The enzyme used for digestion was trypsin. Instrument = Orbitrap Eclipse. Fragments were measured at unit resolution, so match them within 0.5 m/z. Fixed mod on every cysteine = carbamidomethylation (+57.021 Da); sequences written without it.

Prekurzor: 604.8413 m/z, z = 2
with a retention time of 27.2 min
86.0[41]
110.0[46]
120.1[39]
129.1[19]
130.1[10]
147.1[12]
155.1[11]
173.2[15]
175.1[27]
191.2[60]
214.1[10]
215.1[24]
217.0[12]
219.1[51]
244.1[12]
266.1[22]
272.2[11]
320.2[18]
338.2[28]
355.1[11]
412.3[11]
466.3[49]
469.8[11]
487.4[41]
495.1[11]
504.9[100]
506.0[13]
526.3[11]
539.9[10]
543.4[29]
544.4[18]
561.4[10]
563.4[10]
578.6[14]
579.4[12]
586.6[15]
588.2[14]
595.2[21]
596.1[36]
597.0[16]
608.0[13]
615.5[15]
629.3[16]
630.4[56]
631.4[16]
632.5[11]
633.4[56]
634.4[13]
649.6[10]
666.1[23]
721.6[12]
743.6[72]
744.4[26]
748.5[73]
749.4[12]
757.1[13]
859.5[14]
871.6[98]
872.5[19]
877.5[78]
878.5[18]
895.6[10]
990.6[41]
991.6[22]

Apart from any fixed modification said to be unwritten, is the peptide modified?
No modification to report.

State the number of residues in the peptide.
It has 11 residues.

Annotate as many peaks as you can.
504.9 y9^2+; 871.6 y8; 743.6 y7; 630.4 y6; 466.3 b4; 110.0 imm H; 86.0 imm L/I; 596.1 parent-18^2+; 543.4 y5; 338.2 b3; 175.1 y1; 744.4 y7 isotope; 872.5 y8 isotope; 320.2 b3-18; 631.4 y6 isotope; 173.2 a2; 579.4 b5; 526.3 y5-17; 272.2 y5^2+; 561.4 y10^2+ or b5-18

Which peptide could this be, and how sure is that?
SLHQLSPSALR
ID confidence: 0.99

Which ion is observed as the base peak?
The peak at m/z 504.9 is the ion y9^2+, which here means the last 9 residues (HQLSPSALR), charge 2+.